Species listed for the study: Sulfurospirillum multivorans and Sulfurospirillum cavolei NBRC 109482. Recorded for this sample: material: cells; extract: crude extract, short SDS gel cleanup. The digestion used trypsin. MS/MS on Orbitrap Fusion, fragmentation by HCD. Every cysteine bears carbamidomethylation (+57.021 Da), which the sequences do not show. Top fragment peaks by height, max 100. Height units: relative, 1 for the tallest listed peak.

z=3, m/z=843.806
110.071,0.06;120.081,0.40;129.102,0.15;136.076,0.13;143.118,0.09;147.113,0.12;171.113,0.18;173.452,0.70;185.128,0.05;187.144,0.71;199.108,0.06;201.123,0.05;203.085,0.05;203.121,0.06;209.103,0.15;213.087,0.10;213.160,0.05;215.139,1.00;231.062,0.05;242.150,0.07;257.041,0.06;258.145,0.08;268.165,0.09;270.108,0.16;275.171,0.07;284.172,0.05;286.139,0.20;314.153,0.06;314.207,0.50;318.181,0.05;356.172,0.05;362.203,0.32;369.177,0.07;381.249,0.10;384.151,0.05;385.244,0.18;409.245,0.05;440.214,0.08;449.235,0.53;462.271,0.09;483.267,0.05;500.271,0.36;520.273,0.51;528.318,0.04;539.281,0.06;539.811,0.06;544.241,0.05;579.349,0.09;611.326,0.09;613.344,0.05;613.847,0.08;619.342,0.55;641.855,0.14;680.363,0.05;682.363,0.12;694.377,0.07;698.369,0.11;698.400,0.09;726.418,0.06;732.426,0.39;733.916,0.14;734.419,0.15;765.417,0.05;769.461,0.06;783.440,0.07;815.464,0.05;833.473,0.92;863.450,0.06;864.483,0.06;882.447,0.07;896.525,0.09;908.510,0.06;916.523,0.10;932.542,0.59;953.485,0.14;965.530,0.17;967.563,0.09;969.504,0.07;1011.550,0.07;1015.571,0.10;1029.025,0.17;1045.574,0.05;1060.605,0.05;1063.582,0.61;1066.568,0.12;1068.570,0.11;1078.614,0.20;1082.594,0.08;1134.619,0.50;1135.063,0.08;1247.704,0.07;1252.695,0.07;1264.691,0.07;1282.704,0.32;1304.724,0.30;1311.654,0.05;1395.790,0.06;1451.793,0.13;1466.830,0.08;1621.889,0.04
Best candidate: TIVADPTPLGLFGLAMVTLVASSQK [0.99]
PTMs: none; Calculated monoisotopic mass: 2528.3924 Da; Bonds covered: 21 of 24; Species: Sulfurospirillum multivorans; Precursor neutral mass: 2528.396 Da; Residues whose order the peaks leave open: T1-I2, P6-T7, P8-L9
Fragment annotation: Imm-F (120.081), y1-H2O (129.102), VA-CO internal (143.118), y1 (147.113), VA internal (171.113), LA internal (185.128), a2 (187.144), PT internal (199.108), VT internal (201.123), AM internal (203.085), DP internal (213.087), IV internal (213.160), b2 (215.139), GLA internal (242.150), y2-NH3 (258.145), PLG internal (268.165), y2 (275.171), VAD internal (286.139), b3 (314.207), GLF internal (318.181), y3 (362.203), PLGL internal (381.249), b4 (385.244), PTPL internal (409.245), y4 (449.235), b5 (500.271), y5 (520.273), PLGLF internal (528.318), PTPLGL internal (579.349), y6 (619.342), b7-H2O (680.363), b7 (698.369), y7 (732.426), y8-H2O (815.464), y8 (833.473), b9 (908.510), y18++ (916.523), y9 (932.542), b10 (965.530), y20++ (1015.571), y10-H2O (1045.574), b11-H2O (1060.605), y10 (1063.582), b11 (1078.614), y11 (1134.619), y12 (1247.704), b13-H2O (1264.691), b13 (1282.704), y13 (1304.724), b14 (1395.790), y14 (1451.793), b15 (1466.830), y16 (1621.889)